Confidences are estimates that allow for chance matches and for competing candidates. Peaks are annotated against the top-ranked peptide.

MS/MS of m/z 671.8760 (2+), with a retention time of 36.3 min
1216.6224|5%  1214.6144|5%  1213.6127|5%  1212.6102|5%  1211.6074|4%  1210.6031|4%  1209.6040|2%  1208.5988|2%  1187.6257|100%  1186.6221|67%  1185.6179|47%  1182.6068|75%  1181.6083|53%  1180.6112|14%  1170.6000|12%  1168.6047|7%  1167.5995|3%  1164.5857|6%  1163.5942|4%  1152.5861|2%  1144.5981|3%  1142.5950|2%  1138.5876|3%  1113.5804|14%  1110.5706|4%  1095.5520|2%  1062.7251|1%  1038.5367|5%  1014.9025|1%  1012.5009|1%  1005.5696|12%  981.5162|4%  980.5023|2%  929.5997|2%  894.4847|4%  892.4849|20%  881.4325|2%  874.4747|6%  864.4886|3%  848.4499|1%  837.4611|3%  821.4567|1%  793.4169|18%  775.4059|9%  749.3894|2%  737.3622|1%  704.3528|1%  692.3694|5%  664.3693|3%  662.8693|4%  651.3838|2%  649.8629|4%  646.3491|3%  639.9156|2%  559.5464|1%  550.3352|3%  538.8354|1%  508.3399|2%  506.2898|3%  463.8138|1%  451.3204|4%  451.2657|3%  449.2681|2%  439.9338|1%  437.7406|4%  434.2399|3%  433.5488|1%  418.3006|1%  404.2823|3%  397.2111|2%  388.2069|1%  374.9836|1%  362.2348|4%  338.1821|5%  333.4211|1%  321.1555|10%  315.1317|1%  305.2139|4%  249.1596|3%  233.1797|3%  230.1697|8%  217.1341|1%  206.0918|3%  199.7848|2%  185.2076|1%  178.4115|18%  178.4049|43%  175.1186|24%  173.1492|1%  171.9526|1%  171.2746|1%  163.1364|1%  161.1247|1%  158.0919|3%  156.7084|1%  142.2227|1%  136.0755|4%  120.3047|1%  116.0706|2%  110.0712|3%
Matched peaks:
ion	m/z
y1 +R	175.1186
y2 +Y	338.1821
y3 +I	451.2657
y4 +V	550.3352
y5 +T	651.3838
y6 +W	837.4611
y7 +G	894.4847
y8 +S	981.5162
b1 +[TMTpro]-G	362.2348
b2 +S	449.2681
b3 +G	506.2898
b4 +W	692.3694
b5 +T	793.4169
b6 +V	892.4849
b7 +I	1005.5696
y1-NH3	158.0919
y2-NH3	321.1555
y3-NH3	434.2399
b5-H2O	775.4059
b6-H2O	874.4747
a4	664.3693
a6	864.4886
parent-H2O++	662.8693
Imm-Y	136.0755
whole tag	305.2139
Sequence: [TMTpro]-GSGWTVIYR
Assignment confidence: 99%
Modifications: a TMTpro tag on the N-terminus; Formula: C56[13C]7H96N14[15N]2O16; Theoretical neutral mass: 1341.7366 Da; Error: +0.6 ppm; Share of listed intensity explained: 21%; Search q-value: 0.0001; Protein match: Teneurin-3 (TENM3, Q9P273); Protein positions: 2220-2228; Neutral mass: 1341.737 Da; Stretches of unproven order: none

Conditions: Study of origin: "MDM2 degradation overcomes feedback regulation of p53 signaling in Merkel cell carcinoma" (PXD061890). The sample derives from Homo sapiens. Proteolysis was carried out with trypsin. How were the spectra acquired? On Orbitrap Fusion Lumos, using HCD.